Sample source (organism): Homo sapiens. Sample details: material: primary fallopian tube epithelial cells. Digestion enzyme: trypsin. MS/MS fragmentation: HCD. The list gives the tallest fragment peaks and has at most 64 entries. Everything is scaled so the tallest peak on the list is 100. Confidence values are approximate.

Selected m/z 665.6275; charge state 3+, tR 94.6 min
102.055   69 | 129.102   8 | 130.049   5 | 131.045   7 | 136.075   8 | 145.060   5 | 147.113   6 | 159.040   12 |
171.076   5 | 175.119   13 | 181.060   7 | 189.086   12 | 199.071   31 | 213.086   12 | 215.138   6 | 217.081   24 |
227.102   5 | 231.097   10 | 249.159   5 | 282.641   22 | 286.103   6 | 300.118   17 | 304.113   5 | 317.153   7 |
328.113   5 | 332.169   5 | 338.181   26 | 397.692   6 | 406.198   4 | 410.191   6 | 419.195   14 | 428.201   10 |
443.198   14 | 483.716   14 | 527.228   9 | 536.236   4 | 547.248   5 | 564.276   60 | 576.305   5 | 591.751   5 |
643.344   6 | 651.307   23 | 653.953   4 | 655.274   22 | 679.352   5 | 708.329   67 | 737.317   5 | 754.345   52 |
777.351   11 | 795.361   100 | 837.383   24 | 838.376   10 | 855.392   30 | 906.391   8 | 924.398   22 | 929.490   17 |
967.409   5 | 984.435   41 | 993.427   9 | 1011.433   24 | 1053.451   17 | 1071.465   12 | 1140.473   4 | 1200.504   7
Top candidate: [Carbamyl]-DGARPDVTESESGSPEYR
Confidence: 99%
PTMs: carbamylation on the N-terminus; Formula: C80H123N25O35; Precursor error: -0.3 ppm; Bonds covered: 13 of 17; Measured neutral mass: 1993.861 Da
Annotation: 175.119 [y1], 338.181 [y2], 564.276 [y4], 282.641 [y4^2], 651.307 [y5], 708.329 [y6], 795.361 [y7], 924.398 [y8], 1011.433 [y9], 1140.473 [y10], 159.040 [b1], 443.198 [b4], 655.274 [b6], 754.345 [b7], 855.392 [b8], 428.201 [b8^2], 984.435 [b9], 1071.465 [b10], 536.236 [b10^2], 1200.504 [b11], 547.248 [y4-NH3], 317.153 [y5-H2O^2], 777.351 [y7-H2O], 906.391 [y8-H2O], 993.427 [y9-H2O], 737.317 [b7-NH3], 837.383 [b8-H2O], 419.195 [b8-H2O^2], 967.409 [b9-NH3], 483.716 [b9-H2O^2], 1053.451 [b10-H2O], 527.228 [b10-H2O^2], 591.751 [b11-H2O^2], 131.045 [a1], 145.060 [SG internal], 189.086 [ES-CO internal], 199.071 [ES-H2O internal], 213.086 [PD internal], 217.081 [ES internal], 227.102 [PE internal], 231.097 [TE internal], 286.103 [SES-H2O internal], 304.113 [SES internal], 102.055 [imm E], 136.075 [imm Y]